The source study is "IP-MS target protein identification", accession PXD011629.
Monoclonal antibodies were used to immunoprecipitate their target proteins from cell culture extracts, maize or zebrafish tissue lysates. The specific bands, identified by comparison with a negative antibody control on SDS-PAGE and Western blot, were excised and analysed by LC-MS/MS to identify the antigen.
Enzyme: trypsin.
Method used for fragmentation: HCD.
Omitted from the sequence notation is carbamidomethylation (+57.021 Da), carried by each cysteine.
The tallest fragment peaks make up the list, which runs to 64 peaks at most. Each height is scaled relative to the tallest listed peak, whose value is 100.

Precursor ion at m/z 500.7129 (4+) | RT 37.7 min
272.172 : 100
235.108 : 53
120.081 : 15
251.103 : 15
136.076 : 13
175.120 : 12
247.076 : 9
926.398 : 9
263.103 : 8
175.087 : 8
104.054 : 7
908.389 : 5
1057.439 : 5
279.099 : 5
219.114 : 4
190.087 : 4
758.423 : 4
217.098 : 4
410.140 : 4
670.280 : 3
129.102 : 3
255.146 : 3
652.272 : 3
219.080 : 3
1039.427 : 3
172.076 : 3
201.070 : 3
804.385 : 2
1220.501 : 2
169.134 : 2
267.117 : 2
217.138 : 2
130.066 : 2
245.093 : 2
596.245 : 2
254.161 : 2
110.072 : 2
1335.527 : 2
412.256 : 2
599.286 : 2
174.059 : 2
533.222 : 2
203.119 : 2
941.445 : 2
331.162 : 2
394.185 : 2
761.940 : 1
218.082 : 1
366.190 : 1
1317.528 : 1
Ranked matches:
#1 DFMDYMGAQHSDSKDPR (very likely, 90%)
Elemental formula: C83H122N24O30S2
Calculated monoisotopic mass: 1998.8200 Da
Matched intensity: 75%
Backbone bonds with an ion: 6 of 16
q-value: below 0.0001
Protein: Ribosomal oxygenase 1 (RIOX1, Q9H6W3)
Residues: 457-473
Organism: Homo sapiens
Stretches of unproven order: D1-F2, M3-M6, G7-Q9, S11-D15
Marked peaks: 175.120 -> y1 | 272.172 -> y2 | 804.385 -> y7 | 941.445 -> y8 | 599.286 -> y11(2+) | 263.103 -> b2 | 254.161 -> y2-H2O | 255.146 -> y2-NH3 | 394.185 -> y7-NH3(2+) | 245.093 -> b2-H2O | 235.108 -> a2 | 219.080 -> internal MD-CO | 247.076 -> internal MD | 251.103 -> internal DY-CO | 279.099 -> internal DY | 331.162 -> internal DSK | 410.140 -> internal MDY | 104.054 -> M immonium | 110.072 -> H immonium | 120.081 -> F immonium | 136.076 -> Y immonium